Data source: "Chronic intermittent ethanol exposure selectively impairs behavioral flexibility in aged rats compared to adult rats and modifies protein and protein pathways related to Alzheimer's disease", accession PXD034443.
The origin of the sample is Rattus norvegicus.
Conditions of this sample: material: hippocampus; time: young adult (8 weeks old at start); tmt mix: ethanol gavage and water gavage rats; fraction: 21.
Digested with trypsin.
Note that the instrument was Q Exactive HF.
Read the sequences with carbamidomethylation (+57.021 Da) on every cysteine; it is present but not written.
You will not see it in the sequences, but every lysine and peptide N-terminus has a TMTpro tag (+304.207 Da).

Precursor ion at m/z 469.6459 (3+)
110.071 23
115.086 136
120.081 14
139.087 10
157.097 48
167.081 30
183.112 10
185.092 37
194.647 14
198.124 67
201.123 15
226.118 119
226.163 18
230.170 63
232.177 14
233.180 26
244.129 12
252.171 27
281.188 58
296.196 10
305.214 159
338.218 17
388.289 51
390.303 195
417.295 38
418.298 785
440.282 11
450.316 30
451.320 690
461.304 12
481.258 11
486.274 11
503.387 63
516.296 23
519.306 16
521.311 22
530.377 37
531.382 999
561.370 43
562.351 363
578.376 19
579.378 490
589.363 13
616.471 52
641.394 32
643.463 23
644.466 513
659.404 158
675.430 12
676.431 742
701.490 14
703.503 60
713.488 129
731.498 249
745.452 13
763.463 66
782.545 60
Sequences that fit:
  IILSPQK: likely, 65%
  ILISPGAK: long shot, 30%
More than one peptide fits the precursor and some of the fragments.
Observed mass: 1405.916 Da
Ion assignments (first sequence): 157.097: int SP-CO, 167.081: int SP-H2O, 183.112: int LS-H2O, 185.092: int SP, 198.124: int PQ-CO, 201.123: int LS, 226.118: int PQ, 226.163: y1²⁺, 305.214: tag ion, 390.303: a1, 418.298: b1, 451.320: y1, 503.387: a2, 531.382: b2, 561.370: y2-H2O, 562.351: y2-NH3, 579.378: y2, 616.471: a3, 644.466: b3, 659.404: y3-NH3, 676.431: y3, 703.503: a4, 713.488: b4-H2O, 731.498: b4, 745.452: y4-H2O, 763.463: y4